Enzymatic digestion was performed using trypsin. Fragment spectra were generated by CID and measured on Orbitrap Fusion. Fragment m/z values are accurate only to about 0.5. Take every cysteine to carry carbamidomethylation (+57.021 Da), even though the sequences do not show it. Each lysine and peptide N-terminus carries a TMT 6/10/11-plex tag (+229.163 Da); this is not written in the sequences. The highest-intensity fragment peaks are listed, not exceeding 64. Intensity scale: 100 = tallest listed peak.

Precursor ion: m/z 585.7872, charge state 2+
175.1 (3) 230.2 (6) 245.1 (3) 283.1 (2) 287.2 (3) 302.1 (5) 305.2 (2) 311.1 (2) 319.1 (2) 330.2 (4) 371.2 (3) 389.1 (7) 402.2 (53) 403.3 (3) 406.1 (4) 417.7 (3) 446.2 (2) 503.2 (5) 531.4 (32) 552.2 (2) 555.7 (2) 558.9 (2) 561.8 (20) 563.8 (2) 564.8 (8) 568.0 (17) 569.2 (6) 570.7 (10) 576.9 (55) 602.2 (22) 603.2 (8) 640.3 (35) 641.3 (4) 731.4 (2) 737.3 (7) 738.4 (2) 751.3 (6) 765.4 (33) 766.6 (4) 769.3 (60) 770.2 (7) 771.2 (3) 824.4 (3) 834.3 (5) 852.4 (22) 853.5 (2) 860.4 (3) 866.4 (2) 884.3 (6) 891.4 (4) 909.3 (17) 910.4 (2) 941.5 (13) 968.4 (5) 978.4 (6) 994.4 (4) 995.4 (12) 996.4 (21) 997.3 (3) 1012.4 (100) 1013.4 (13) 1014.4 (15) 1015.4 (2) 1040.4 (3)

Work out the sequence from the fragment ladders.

The precursor at m/z 585.7872 with charge 2+ has a neutral mass of 1169.560 Da.

y series from the C-terminal end, starting value H2O + H+ (19.018):
y1 175.1: +156.1 = R
y3 319.1: +144.0 = a gap (could be G + S, in either order)
y4 406.1: +87.0 = S
y5 569.2: +163.1 = Y
y6 640.3: +71.1 = A
y7 769.3: +129.0 = E
y8 884.3: +115.0 = D
Step from the last y ion to MH+: 286.3 = G with the terminal +229.16

b ladder, starting at 1.007 for a proton, read from the N-terminus:
b1 287.2: +286.2 = G with the terminal +229.16
b2 402.2: +115.0 = D
b3 531.4: +129.2 = E
b4 602.2: +70.8 = A
b5 765.4: +163.2 = Y
b6 852.4: +87.0 = S
b7 909.3: +56.9 = G
b8 996.4: +87.1 = S
What remains between the final b ion and the whole peptide (MH+, less water)? 156.2 = R

Match: GDEAYSGSR, calculated mass 1169.552 Da.

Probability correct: 99%
Interpreted peaks:
  175.1 y1
  245.1 y2-NH3
  287.2 b1
  302.1 y3-NH3
  319.1 y3
  389.1 y4-NH3
  402.2 b2
  403.3 b2 13C
  406.1 y4
  503.2 a3
  531.4 b3
  552.2 y5-NH3
  569.2 y5
  576.9 precursor-H2O²⁺
  602.2 b4
  603.2 b4 13C
  640.3 y6
  641.3 y6 13C
  751.3 y7-H2O
  765.4 b5
  769.3 y7
  770.2 y7 13C
  824.4 a6
  834.3 b6-H2O
  852.4 b6
  853.5 b6 13C
  866.4 y8-H2O
  884.3 y8
  891.4 b7-H2O
  909.3 b7
  910.4 b7 13C
  968.4 a8
  978.4 b8-H2O
  996.4 b8
  997.3 b8 13C